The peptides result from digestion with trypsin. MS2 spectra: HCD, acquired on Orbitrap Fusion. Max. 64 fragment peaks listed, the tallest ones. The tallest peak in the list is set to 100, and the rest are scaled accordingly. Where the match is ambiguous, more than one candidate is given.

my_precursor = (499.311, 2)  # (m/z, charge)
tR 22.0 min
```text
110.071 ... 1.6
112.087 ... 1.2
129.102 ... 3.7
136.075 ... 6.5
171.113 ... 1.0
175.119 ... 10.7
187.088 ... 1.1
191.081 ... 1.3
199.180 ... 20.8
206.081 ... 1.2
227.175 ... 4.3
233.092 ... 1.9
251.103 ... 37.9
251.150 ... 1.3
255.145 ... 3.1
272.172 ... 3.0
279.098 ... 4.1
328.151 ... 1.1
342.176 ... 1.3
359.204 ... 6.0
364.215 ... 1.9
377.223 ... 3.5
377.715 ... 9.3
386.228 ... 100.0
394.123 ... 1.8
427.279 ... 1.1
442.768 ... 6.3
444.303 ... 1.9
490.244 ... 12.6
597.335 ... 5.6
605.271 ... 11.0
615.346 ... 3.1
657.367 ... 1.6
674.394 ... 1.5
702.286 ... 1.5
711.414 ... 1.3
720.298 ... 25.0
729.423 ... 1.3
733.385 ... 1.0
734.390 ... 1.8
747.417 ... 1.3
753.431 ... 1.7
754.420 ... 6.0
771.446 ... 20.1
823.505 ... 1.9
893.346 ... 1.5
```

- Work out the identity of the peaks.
  175.119 y1 +R
444.303 y3 +LR
674.394 y5 +TE
771.446 y6 +P
386.228 y6²⁺
442.768 y7²⁺ +I
227.175 b2 +LI
823.505 b7
427.279 y3-NH3
657.367 y5-NH3
753.431 y6-H2O
754.420 y6-NH3
377.223 y6-H2O²⁺
377.715 y6-NH3²⁺
199.180 a2
328.151 int(PTE)
597.335 int(PTELR)
112.087 imm R-NH3

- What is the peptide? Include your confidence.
  LIPTELRR
Chance of being right: 0.99
Looks chimeric with: DYDDMSPR [z=2] - y2 272.172, b2 279.098, y3 359.204, b3 394.123, y4 490.244, y5 605.271, y6 720.298